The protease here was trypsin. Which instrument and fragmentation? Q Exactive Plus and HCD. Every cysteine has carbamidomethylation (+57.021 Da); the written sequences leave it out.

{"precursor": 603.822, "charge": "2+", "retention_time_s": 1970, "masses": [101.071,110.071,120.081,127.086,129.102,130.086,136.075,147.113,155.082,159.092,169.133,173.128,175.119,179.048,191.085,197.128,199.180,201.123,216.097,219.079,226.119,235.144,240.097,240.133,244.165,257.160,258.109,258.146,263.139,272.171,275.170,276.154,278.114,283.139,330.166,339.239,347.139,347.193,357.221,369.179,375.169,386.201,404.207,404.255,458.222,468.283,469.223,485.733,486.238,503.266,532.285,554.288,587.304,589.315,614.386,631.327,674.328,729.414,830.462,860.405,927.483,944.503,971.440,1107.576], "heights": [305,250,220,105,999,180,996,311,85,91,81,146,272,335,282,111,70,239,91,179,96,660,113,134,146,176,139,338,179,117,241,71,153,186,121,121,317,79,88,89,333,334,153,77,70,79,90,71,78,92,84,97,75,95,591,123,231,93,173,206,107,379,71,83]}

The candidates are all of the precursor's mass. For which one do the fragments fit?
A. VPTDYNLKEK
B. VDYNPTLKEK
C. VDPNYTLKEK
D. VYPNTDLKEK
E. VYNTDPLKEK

Answer: E (VYNTDPLKEK).

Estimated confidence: high, 99%
Fragment assignments:
ion	m/z
y1	147.113
y2	276.154
y5	614.386
y6	729.414
y7	830.462
y8	944.503
y9	1107.576
y9++	554.288
b2	263.139
y1-H2O	129.102
y1-NH3	130.086
y2-H2O	258.146
y8-NH3	927.483
a2	235.144
internal-PLK	339.239
internal-PLKE	468.283
immonium Y	136.075